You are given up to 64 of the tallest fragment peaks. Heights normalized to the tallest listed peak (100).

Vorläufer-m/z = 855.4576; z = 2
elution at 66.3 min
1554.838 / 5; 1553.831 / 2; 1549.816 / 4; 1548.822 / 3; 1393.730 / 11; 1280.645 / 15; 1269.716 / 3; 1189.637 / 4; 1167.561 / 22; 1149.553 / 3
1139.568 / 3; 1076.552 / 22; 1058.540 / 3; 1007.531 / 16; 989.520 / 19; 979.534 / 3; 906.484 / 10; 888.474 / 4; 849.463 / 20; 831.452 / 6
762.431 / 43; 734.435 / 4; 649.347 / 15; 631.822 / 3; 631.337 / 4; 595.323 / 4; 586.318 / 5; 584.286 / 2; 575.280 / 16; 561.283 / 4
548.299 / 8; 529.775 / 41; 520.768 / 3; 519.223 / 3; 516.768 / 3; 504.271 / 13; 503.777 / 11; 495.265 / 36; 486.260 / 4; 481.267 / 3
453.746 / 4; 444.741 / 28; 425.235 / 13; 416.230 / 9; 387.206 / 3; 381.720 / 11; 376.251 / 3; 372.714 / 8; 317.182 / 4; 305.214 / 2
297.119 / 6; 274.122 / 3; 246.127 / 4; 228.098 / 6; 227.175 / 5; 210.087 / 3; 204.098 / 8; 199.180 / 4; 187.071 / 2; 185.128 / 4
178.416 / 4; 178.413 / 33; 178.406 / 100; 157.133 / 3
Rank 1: (tmtpro)-AGDTLSGTC(cam)LLIAN, probability 0.99
Modified residues: a TMTpro tag on the N-terminus and carbamidomethylation on C9 | Molecular formula: C66[13C]7H125N17[15N]2O25S | Monoisotopic mass: 1708.8990 Da | Precursor error: +0.9 ppm | Intensity explained: 34% | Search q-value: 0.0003 | Protein: Histone-arginine methyltransferase CARM1 (CARM1, Q86X55) | Position in protein: 430-443 | Taxon: Homo sapiens | Observed mass: 1708.901 Da
Assignments: {"y2": 204.098, "y3": 317.182, "b1": 376.251, "b3": 548.299, "b4": 649.347, "b5": 762.431, "b6": 849.463, "b7": 906.484, "b8": 1007.531, "b9": 1167.561, "b10": 1280.645, "b11": 1393.730, "y2-NH3": 187.071, "b4-H2O": 631.337, "b6-H2O": 831.452, "b7-H2O": 888.474, "b8-H2O": 989.520, "b9-H2O": 1149.553, "a5": 734.435, "a8": 979.534, "a9": 1139.568, "int. C(cam)LL": 387.206, "tag ion": 305.214}

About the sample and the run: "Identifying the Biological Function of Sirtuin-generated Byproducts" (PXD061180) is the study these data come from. Sample: Homo sapiens. Sample details: strain: HCT116; material: cell lysate; extract: soluble fraction after 48-58 °C heat gradient; multiplexed treatments: water control, O-acetyl-ADP-ribose, ADP-ribose, nicotinamide, NAD, AMP (1 mM each). Proteolysis: trypsin. Setup: Orbitrap Fusion Lumos, HCD.